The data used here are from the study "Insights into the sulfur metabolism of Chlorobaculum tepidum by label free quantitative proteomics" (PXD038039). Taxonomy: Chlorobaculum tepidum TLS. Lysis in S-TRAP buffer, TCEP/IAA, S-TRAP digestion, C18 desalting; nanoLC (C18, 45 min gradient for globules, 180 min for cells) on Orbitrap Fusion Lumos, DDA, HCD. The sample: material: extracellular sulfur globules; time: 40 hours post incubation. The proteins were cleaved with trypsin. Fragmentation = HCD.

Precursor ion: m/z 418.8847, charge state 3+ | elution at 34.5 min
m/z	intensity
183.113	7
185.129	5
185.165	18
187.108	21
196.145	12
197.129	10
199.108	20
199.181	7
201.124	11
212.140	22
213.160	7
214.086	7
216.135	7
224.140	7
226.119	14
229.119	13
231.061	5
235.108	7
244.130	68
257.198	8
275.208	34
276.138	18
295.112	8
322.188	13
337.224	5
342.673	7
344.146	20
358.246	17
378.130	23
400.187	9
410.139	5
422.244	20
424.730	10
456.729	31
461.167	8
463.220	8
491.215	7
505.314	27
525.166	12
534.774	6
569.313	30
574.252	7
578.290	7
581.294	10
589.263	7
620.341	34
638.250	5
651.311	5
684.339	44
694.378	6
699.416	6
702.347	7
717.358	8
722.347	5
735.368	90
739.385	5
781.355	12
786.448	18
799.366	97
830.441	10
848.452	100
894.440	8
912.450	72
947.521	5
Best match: VSGVLDDFM(+15.99)KK
Reliability: high, 99%
Chemical formula: C55H91N13O18S | Theoretical neutral mass: 1253.6326 Da | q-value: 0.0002 | Taxon: Chlorobaculum tepidum | Residues whose order the peaks leave open: none
Peak identities:
185.165 int VL-28
187.108 b2
201.124 int LD-28
213.160 int VL
216.135 a3
226.119 b3-18
229.119 int LD
231.061 int DD
244.130 b3
257.198 y2-18
275.208 y2
276.138 int M(+15.99)K
295.112 int FM(+15.99)
342.673 y5^2
344.146 int LDD
358.246 y3-64
378.130 int DDF
400.187 y6^2
410.139 int DFM(+15.99)
422.244 y3
424.730 y7-64^2
456.729 y7^2
491.215 int LDDF
505.314 y4-64
525.166 int DDFM(+15.99)
534.774 y9^2
569.313 y4
578.290 y10^2
620.341 y5-64
684.339 y5
735.368 y6-64
781.355 y6-18
799.366 y6
848.452 y7-64
894.440 y7-18
912.450 y7
947.521 y8-64